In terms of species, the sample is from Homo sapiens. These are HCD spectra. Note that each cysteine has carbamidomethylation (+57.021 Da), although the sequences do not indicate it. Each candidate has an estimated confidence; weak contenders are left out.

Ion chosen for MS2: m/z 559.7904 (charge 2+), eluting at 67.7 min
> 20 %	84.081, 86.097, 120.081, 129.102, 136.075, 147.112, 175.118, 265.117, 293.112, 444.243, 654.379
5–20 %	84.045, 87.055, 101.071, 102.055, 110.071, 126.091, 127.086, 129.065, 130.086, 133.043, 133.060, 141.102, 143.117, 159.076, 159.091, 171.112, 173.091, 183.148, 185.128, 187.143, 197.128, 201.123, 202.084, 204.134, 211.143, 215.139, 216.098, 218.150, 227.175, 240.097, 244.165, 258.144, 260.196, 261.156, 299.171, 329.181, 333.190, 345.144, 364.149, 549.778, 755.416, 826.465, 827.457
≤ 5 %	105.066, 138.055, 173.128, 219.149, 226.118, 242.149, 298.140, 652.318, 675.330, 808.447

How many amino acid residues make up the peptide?
It has 10 residues.

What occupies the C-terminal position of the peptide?
The residue is lysine (K).

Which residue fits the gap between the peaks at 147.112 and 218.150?
The separation is 71.038, consistent with alanine (A) at residue mass 71.037.

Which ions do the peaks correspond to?
y1 at 147.112, y2 at 218.150, y4 at 444.243, y6 at 654.379, y8 at 826.465, b2 at 293.112, b3 at 364.149, b6 at 675.330, y1-H2O at 129.102, y1-NH3 at 130.086, y2-NH3 at 201.123, y3-H2O at 329.181, y8-H2O at 808.447, a2 at 265.117, internal-AT at 173.091, internal-PI-CO at 183.148, internal-PI at 211.143, internal-PEA at 298.140, immonium E-H2O at 84.045, immonium K-NH3 at 84.081, immonium L/I at 86.097, immonium E at 102.055, immonium Y at 136.075

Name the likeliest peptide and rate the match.
1) YEATPIPEAK (prob. 99%)

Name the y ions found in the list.
y1, y2, y4, y6 and y8.

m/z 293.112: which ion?
The ion b2 accounts for m/z 293.112: the first 2 residues (YE), charge 1+.

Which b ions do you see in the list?
b2, b3 and b6.